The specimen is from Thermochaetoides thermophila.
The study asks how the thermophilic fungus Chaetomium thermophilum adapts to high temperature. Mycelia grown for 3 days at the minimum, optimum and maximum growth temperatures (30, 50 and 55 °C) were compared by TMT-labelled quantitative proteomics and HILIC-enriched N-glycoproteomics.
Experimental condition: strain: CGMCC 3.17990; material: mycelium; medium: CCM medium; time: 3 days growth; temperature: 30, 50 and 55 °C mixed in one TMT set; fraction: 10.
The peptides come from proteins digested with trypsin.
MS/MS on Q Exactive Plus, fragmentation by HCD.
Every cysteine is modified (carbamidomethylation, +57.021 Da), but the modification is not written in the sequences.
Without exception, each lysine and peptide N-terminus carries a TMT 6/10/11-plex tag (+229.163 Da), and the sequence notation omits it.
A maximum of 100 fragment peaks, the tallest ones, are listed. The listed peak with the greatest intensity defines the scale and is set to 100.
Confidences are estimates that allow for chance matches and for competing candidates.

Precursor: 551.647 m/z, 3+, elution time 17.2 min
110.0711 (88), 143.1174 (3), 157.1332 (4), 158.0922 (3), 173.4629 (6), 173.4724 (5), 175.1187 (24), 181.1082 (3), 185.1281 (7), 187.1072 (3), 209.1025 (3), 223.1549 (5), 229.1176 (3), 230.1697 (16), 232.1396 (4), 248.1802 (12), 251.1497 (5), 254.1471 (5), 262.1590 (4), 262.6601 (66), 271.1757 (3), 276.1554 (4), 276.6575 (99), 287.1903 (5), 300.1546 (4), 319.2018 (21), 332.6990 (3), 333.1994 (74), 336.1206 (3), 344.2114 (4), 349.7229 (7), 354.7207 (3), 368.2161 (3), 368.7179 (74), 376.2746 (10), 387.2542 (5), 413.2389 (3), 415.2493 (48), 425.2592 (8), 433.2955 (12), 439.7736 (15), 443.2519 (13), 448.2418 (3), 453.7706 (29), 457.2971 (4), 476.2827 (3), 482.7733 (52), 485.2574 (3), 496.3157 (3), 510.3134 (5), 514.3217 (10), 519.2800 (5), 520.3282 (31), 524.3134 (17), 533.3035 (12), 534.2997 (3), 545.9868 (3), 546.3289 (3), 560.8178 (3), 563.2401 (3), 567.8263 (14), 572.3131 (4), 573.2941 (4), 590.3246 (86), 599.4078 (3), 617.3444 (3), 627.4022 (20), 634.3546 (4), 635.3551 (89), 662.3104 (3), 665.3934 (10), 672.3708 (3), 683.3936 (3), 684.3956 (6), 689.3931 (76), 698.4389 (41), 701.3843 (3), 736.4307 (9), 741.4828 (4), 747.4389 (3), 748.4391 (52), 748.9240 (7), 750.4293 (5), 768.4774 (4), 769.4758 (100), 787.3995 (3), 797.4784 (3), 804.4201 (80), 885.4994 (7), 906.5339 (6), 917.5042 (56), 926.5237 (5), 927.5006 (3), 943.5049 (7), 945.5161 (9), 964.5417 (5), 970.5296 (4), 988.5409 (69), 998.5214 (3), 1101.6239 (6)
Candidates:
1) GQHLALDVGGSTLR [0.99]
Modifications: only the fixed ones | Bond coverage: 11 of 13 | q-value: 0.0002 | Protein match: Phosphotransferase (CTHT_0041180, G0SA67) | Species: Chaetomium thermophilum | Measured neutral mass: 1651.919 Da | Order taken from the database: S11-L13
What each peak is: b3²⁺ at 276.6575; imm. H at 110.0711; y6 at 590.3246; y8 at 804.4201; y7 at 689.3931; b4²⁺ at 333.1994; b5²⁺ at 368.7179; y10 at 988.5409; y9 at 917.5042; b7²⁺ at 482.7733; b2 at 415.2493; y1 at 175.1187; a3 at 524.3134; cleaved tag at 230.1697; y5 at 533.3035; b4 at 665.3934; b5 at 736.4307; b6²⁺ at 425.2592; internal-LA at 185.1281; y11 at 1101.6239; internal-HL-CO at 223.1549; internal-HL at 251.1497; a2 at 387.2542; b7 at 964.5417; b1 at 287.1903; internal-LA-CO at 157.1332; y10-H2O at 970.5296; internal-ALD at 300.1546; y6-NH3 at 573.2941; y6-H2O at 572.3131; y1-NH3 at 158.0922; y8-NH3 at 787.3995; y2-NH3 at 271.1757; b3-H2O at 534.2997; internal-LALD at 413.2389; y7-NH3 at 672.3708; b9²⁺ at 560.8178; internal-LD at 229.1176; y4 at 476.2827
Another precursor seems to contribute: NIGIAAHIDSGK, charge 3, m/z 551.99; its peaks: y1 at 376.2746; y2 at 433.2955; b2 at 457.2971; b3 at 514.3217; y3 at 520.3282; b4 at 627.4022; y4 at 635.3551; b5 at 698.4389; y5 at 748.4391; b6 at 769.4758; y6 at 885.4994; b7 at 906.5339